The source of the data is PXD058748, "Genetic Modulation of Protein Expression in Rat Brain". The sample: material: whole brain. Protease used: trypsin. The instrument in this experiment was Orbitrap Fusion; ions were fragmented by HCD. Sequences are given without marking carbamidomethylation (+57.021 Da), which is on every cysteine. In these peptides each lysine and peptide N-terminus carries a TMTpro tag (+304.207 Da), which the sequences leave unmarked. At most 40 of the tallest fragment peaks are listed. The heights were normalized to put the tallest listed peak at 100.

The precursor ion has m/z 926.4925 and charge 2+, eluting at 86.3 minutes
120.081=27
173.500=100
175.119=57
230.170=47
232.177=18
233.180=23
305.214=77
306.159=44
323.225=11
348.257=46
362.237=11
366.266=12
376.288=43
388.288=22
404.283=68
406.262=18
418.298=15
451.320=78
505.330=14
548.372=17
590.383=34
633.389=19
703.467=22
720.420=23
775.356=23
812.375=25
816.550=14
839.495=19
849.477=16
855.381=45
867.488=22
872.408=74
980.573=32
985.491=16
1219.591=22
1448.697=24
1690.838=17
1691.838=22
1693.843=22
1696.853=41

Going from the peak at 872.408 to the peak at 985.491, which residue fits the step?
The gap equals 113.083 and corresponds to leucine or isoleucine (L/I), which has a residue mass of 113.084.

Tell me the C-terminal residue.
R, that is, arginine.

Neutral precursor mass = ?
1850.970 Da; that is (m/z − 1.00728) times 2.

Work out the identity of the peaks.
y1+ +R 175.119; y2+ +M 306.159; y6+ 775.356; y7+ +P 872.408; y8+ +L 985.491; y10+ +SF 1219.591; y12+ +TQ 1448.697; b1+ +V 404.283; b2+ +T 505.330; b3+ +Q 633.389; b4+ +S 720.420; b5+ +F 867.488; b6+ +L 980.573; y7-NH3+ 855.381; b5-H2O+ 849.477; a1+ 376.288; a5+ 839.495; immonium F 120.081; intact tag 305.214

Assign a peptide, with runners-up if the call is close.
VTQSFLPPGWEMR
Confidence in the match: 0.99

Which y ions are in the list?
y1, y2, y6, y7, y8, y10 and y12.

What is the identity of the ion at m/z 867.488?
The ion b5+ gives the peak at m/z 867.488; it corresponds to the first 5 residues (VTQSF), charge 1+.